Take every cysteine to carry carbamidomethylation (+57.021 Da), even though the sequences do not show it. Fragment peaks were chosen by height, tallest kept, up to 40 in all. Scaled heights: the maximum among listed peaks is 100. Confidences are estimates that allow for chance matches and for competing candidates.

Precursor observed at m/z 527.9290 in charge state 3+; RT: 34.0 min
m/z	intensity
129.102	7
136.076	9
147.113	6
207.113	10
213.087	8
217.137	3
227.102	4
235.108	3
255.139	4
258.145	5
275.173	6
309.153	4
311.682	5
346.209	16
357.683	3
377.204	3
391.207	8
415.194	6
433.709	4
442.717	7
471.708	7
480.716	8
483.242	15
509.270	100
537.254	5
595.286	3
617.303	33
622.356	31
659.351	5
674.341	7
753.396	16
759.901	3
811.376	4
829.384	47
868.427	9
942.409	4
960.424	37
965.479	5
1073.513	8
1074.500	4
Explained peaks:
- y1, 147.11
- y2, 275.17
- y3, 346.21
- y4, 509.27
- y4(2+), 255.14
- y5, 622.36
- y5(2+), 311.68
- y6, 753.40
- y6(2+), 377.20
- y7, 868.43
- y8, 965.48
- y8(2+), 483.24
- y11(2+), 674.34
- b2, 235.11
- b3, 391.21
- b5, 617.30
- b5(2+), 309.15
- b6(2+), 357.68
- b7, 829.38
- b7(2+), 415.19
- b8, 960.42
- b8(2+), 480.72
- b9, 1073.51
- b9(2+), 537.25
- y1-H2O, 129.10
- y2-NH3, 258.15
- b7-H2O, 811.38
- b8-H2O, 942.41
- b8-H2O(2+), 471.71
- a2, 207.11
- int(PD), 213.09
- int(PE), 227.10
- imm. Y, 136.08
ID: SFRPEPDMLYAQK, probability 99%
Modified residues: none
Error: -0.3 ppm
Backbone bonds with an ion: 10 of 12

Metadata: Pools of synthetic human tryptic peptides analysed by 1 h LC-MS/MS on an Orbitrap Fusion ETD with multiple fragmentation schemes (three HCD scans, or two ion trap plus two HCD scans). Recorded for this sample: run type: standard. The technique used to fragment the peptides was HCD. Sample: chemically synthesised peptides.